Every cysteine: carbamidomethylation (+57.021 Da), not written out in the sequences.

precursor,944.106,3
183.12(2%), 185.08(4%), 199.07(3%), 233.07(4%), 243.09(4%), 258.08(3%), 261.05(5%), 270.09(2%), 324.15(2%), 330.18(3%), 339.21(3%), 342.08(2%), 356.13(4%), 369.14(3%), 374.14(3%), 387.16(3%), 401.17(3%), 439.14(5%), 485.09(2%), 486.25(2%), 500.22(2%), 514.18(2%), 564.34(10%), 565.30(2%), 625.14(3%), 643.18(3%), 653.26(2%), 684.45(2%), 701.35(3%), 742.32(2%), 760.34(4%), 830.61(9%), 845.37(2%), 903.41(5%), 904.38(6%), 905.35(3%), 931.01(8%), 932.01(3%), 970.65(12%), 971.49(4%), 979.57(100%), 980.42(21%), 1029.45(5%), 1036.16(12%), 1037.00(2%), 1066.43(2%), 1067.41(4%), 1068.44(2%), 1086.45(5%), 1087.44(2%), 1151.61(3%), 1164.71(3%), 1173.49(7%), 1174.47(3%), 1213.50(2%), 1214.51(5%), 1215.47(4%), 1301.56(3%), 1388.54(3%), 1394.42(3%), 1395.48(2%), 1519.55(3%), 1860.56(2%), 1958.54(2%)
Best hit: EMLESAVLPPEDMSQSGPSGSHPQGPR(+10.01)
Confidence: 0.99
Also possible: -
Chemical formula: C111[13C]6H186N30[15N]4O43S2
Calculated mass: 2829.2937 Da
Source protein: Ribosomal RNA processing protein 1 homolog B (RRP1B, Q14684)
Species: Homo sapiens
Observed mass: 2829.296 Da
Stretches of unproven order: E1-M2, S5-V7, E11-D12, P18-S19, G20-S21, P23-Q24, G25-P26
Marked peaks: [(979.57, "y19^2"), (1036.16, "y20^2"), (564.34, "y5"), (931.01, "y18^2"), (1173.49, "y12"), (261.05, "b2"), (1086.45, "y11"), (1029.45, "y10"), (243.09, "b2-H2O"), (356.13, "b3-H2O"), (233.07, "a2"), (185.08, "y1"), (1067.41, "b10"), (1388.54, "y14"), (643.18, "b6-H2O"), (1519.55, "y15"), (374.14, "b3"), (1301.56, "y13"), (1174.47, "y12 13C"), (701.35, "y6"), (1164.71, "y23^2"), (339.21, "y3"), (742.32, "b7-H2O"), (565.30, "y5 13C"), (1087.44, "y11 13C"), (485.09, "b4-H2O"), (845.37, "y8")]

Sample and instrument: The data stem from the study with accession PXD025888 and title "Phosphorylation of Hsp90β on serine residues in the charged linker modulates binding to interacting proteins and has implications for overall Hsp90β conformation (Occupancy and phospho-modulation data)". The material is from Homo sapiens. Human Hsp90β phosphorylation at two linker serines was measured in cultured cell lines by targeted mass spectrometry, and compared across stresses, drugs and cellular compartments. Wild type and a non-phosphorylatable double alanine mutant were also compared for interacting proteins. Instrument: Orbitrap Fusion. Fragments were measured at unit resolution, so match them within 0.5 m/z.